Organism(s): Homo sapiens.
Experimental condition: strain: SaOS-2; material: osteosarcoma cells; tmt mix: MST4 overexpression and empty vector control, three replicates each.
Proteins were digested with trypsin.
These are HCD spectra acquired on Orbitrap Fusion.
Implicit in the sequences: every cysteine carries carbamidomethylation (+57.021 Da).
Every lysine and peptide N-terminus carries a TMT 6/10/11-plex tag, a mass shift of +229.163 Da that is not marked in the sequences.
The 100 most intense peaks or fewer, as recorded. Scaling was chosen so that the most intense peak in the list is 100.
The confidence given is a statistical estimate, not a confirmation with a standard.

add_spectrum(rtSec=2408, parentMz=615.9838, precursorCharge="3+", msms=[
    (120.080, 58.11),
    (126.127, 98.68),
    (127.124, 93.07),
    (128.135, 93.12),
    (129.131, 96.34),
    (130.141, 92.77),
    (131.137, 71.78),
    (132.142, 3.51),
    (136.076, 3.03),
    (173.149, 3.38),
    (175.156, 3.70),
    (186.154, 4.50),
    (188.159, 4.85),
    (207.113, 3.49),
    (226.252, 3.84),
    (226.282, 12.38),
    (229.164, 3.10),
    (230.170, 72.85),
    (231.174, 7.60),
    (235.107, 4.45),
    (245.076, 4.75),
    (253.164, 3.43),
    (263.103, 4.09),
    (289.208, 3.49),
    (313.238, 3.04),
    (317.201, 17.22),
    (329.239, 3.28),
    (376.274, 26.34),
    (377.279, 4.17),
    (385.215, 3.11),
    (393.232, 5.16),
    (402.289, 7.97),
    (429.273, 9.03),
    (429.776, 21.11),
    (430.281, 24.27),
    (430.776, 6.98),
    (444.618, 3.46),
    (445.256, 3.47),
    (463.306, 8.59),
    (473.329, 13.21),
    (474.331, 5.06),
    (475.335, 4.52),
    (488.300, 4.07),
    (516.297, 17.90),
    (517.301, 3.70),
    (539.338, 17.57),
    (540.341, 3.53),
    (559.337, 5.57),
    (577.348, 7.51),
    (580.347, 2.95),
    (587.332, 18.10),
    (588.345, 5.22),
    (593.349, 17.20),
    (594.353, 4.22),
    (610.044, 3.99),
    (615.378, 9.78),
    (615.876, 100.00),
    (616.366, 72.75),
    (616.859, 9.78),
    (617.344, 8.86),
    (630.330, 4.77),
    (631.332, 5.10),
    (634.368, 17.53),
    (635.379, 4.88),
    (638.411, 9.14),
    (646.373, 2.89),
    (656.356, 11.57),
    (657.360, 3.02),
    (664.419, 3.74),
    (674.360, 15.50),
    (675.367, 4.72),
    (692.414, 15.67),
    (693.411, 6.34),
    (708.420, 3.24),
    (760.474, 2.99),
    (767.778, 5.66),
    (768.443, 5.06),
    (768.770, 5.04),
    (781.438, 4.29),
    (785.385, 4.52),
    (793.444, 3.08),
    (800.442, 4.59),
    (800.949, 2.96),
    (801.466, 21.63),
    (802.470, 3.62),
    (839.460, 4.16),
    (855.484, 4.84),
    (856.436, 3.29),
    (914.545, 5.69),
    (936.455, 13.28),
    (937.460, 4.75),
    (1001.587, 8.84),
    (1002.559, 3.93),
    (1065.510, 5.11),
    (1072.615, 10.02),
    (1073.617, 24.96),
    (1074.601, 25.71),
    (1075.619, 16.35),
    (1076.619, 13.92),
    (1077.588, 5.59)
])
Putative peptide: GTGAASFDEFGNSK (almost certain)
Explained intensity: 56% | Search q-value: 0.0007 | From protein: Transcription initiation factor IIB (GTF2B, Q00403) | Protein positions: 87-100 | Measured neutral mass: 1844.930 Da
Fragment assignments: 120.080 -> imm F; 126.127 -> reporter ion; 127.124 -> reporter ion; 128.135 -> reporter ion; 129.131 -> reporter ion; 130.141 -> reporter ion; 131.137 -> reporter ion; 132.142 -> reporter ion+i; 230.170 -> cleaved tag; 231.174 -> cleaved tag+i; 376.274 -> y1; 377.279 -> y1+i; 445.256 -> b3; 463.306 -> y2; 488.300 -> a4; 516.297 -> b4; 517.301 -> b4+i; 559.337 -> y3-H2O; 577.348 -> y3; 587.332 -> b5; 634.368 -> y4; 646.373 -> a6; 656.356 -> b6-H2O; 657.360 -> b6-H2O+i; 674.360 -> b6; 675.367 -> b6+i; 781.438 -> y5; 936.455 -> b8; 937.460 -> b8+i; 1065.510 -> b9